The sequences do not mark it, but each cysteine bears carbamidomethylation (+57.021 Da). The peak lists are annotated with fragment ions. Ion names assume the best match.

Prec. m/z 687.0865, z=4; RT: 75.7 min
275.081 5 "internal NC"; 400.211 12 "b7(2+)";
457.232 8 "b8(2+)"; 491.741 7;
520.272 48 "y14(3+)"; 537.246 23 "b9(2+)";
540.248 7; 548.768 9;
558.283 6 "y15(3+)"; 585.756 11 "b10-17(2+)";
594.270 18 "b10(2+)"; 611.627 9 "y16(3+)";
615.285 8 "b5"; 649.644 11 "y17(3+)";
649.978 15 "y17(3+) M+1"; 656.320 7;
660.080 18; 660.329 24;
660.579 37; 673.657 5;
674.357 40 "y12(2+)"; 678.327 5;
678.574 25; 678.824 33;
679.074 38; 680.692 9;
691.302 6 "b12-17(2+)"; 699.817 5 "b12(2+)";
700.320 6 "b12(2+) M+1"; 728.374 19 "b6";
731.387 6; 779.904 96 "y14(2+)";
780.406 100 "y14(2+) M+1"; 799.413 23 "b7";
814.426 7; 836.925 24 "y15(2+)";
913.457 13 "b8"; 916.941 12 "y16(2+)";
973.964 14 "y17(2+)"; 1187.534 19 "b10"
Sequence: HIYSNLANCNPNPENPVVVDHSVR [0.90]
Modified residues: only the fixed ones
Molecular formula: C117H181N37O38S
Precursor mass error: +2.9 ppm
Intensity explained: 70%
Bonds covered: 7 of 23
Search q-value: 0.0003
Precursor neutral mass: 2744.317 Da

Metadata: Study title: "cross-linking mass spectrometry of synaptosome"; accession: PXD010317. The material is from Mus musculus. Conditions of this sample: run type: fraction series; strain: C57BL/6; material: cerebellum; extract: synaptosome fraction; treatment: DSSO cross-linking; fraction: SCX fraction 19. Proteins were digested with trypsin. Acquisition details: instrument LTQ Orbitrap Elite, fragmentation CID.